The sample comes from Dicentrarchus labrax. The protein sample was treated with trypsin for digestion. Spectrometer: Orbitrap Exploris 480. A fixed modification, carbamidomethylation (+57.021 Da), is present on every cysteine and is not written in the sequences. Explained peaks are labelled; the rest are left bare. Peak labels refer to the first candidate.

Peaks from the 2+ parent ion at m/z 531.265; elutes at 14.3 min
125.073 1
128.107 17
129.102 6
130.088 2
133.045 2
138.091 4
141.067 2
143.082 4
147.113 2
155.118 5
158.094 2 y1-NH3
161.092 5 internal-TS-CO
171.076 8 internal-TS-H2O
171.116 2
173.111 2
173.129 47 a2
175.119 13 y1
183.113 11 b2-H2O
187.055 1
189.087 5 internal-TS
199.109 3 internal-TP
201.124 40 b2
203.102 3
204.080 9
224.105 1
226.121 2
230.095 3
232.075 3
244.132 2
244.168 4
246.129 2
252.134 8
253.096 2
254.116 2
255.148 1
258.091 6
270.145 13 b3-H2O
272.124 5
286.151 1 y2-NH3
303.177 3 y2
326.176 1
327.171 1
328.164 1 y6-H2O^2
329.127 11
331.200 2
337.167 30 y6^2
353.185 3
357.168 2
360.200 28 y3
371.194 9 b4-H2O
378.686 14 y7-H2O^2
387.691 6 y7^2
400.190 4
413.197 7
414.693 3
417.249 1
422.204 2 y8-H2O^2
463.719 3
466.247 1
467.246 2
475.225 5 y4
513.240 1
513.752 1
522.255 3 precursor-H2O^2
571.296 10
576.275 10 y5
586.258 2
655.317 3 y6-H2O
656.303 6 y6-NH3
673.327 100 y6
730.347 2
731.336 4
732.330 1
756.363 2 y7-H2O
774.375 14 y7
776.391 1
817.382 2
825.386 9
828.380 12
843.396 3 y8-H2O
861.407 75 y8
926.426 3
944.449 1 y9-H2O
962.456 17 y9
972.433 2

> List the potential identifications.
{"VTSTPTN(+0.98)GQR": "secure, 99%"}

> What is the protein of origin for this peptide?
Fibronectin (fn1b, A0A8C4NUH6), residues 1207 to 1216.

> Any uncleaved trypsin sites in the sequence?
No.

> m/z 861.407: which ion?
That peak, m/z 861.407, is y8: the last 8 residues (STPTNGQR), charge 1+.